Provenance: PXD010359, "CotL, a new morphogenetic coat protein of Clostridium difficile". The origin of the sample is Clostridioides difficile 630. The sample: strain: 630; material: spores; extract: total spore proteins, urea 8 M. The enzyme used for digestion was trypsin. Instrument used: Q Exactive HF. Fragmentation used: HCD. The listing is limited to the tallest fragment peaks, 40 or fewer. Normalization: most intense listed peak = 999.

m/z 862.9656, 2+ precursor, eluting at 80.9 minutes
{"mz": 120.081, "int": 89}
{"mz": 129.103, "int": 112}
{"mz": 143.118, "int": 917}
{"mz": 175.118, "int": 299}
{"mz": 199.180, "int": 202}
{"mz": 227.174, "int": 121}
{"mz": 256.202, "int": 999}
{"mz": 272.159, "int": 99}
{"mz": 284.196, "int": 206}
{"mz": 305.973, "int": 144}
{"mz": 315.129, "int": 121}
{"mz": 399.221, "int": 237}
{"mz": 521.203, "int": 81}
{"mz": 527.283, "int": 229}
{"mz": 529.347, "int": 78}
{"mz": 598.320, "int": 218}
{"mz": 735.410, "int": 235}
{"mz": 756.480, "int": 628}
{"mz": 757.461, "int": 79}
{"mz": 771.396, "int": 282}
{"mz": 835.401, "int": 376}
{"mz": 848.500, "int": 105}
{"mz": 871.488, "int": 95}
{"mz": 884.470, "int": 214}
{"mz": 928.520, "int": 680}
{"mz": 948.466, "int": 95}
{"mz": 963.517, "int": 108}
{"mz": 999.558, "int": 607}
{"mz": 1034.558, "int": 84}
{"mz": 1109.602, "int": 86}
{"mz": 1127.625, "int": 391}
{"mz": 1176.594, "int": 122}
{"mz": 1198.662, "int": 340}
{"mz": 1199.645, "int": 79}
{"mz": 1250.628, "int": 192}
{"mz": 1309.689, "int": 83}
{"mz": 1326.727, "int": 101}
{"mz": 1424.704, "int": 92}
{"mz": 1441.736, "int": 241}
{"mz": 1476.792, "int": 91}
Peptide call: [Carbamidomethyl]-LLDQAQAGDNIGALLR
P(correct): 0.70
Competing matches: something else (prob. 0.30)
Measured neutral mass: 1723.917 Da
Labelled peaks: a1 at 143.118; y1 at 175.118; int(LL-28) at 199.180; int(LL) at 227.174; a2 at 256.202; b2 at 284.196; int(DQA) at 315.129; b3 at 399.221; b4 at 527.283; y5 at 529.347; b5 at 598.320; y7 at 756.480; y8 at 871.488; y9 at 928.520; y10 at 999.558; y11-18 at 1109.602; y11 at 1127.625; y12 at 1198.662; y13-17 at 1309.689; y13 at 1326.727; y14-17 at 1424.704; y14 at 1441.736